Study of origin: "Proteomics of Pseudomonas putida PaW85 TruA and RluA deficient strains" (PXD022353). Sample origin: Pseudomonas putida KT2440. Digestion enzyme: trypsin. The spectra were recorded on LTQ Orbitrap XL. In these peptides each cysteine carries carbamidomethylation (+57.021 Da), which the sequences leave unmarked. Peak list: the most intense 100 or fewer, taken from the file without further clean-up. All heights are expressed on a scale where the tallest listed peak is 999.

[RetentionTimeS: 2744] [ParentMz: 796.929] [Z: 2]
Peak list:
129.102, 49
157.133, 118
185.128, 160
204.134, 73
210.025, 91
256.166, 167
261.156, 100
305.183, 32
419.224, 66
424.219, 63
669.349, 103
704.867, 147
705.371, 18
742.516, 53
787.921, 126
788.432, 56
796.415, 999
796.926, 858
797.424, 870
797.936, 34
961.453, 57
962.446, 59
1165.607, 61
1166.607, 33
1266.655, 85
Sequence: ALAATSTEKSTINTGK
Assignment confidence: 90%
Other candidates: nothing close
Mods: none
Molecular formula: C66H117N19O26
Bonds covered: 7 of 15
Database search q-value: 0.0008
Taxon: Pseudomonas putida
Interpreted peaks:
797.424  parent 2+ isotope
796.926  parent 2+
256.166  b3
185.128  b2
704.867  y14 2+
787.921  parent-H2O 2+
157.133  a2
669.349  y13 2+
1266.655  y12
204.134  y2
419.224  y4
1165.607  y11
129.102  y1-H2O
1166.607  y11 isotope
305.183  y3
705.371  y14 2+ isotope